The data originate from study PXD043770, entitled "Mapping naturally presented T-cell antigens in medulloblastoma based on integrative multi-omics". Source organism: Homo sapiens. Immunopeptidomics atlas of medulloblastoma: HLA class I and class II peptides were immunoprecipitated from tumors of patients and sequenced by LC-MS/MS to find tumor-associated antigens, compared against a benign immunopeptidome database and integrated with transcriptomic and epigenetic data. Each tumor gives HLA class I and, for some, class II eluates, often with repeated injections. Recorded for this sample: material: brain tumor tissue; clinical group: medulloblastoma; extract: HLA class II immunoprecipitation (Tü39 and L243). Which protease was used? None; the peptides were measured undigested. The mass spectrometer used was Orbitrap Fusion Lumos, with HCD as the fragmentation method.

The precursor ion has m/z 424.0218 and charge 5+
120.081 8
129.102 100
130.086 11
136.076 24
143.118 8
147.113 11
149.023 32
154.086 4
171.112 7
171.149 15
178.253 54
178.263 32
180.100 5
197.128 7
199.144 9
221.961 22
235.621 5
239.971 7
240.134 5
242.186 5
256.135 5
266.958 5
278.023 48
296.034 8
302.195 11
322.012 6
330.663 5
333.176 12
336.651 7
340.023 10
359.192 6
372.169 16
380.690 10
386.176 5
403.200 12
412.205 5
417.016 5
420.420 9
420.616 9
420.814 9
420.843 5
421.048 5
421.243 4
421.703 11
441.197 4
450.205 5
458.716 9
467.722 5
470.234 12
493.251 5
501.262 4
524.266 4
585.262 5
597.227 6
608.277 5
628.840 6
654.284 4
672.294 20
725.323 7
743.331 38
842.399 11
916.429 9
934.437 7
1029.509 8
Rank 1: EKRDNYQIKVVASDHGEK
Confidence: confident
Lower-ranked matches: none
Chemical formula: C90H146N28O31 | Calculated mass: 2115.0709 Da | Intensity explained: 50% | From protein: Protocadherin Fat 1 (FAT1, Q14517) | Protein positions: 2878-2895 | Taxon: Homo sapiens
Identified fragments: 129.102 y1-H2O+, 743.331 y7+, 136.076 Imm-Y, 672.294 y6+, 372.169 y7++, 333.176 y3+, 470.234 y4+, 147.113 y1+, 130.086 y1-NH3+, 421.703 y8++, 842.399 y8+, 420.814 precursor-NH3^5 13C, 420.420 precursor-H2O^5, 420.616 precursor-NH3^5, 916.429 b7-H2O+, 458.716 b7-H2O++, 1029.509 b8-H2O+, 934.437 b7+, 336.651 y6++, 725.323 y7-H2O+, 628.840 b10-H2O++, 235.621 y4++, 256.135 b4-H2O++, 386.176 int RDN, 467.722 b7++, 585.262 y5+, 240.134 b2-H2O+, 654.284 y6-H2O+, 524.266 b8++